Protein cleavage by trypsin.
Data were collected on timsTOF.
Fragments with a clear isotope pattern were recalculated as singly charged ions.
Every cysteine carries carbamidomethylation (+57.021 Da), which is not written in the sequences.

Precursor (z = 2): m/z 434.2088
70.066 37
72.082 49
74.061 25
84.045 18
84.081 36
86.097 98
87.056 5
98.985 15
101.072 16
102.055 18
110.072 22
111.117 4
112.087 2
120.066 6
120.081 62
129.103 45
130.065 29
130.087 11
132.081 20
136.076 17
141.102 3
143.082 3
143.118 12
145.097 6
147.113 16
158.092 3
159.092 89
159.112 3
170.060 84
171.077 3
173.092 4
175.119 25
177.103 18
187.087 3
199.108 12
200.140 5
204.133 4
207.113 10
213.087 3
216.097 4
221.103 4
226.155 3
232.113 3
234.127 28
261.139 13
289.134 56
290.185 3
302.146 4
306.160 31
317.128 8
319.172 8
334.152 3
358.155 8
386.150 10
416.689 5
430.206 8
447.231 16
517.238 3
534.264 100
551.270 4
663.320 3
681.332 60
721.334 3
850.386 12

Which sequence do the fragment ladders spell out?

A neutral mass of 866.403 Da follows from the precursor at m/z 434.2088 with charge 2+.

The y ions, taken from the C-terminus, build up from water plus a proton (19.018):
y1 175.119: +156.101 = R
y3 319.172: +144.053 = possibly G + S (order not shown)
y4 447.231: +128.059 = Q
y5 534.264: +87.033 = S
y6 681.332: +147.068 = F
Difference between MH+ and the last y ion: 186.08 = W

Reading, N- to C-terminus: WFSQ(144.053 Da)R (unresolved stretches are given as masses).

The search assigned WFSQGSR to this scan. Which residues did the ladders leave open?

The gap of 144.053 is GS, calculated 144.053.
Total: 866.404 Da calculated, 866.403 Da from the precursor.

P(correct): 99%
Labelled peaks: y5 = 534.264; imm(W) = 159.092; imm(F) = 120.081; y6 = 681.332; a2 = 306.160; y1 = 175.119; imm(Q-NH3) = 84.045; y4 = 447.231; imm(Q) = 101.072; y4-NH3 = 430.206; y3 = 319.172; y3-NH3 = 302.146; y1-NH3 = 158.092; y6-H2O = 663.320; y5-NH3 = 517.238; b2 = 334.152; imm(R-NH3) = 112.087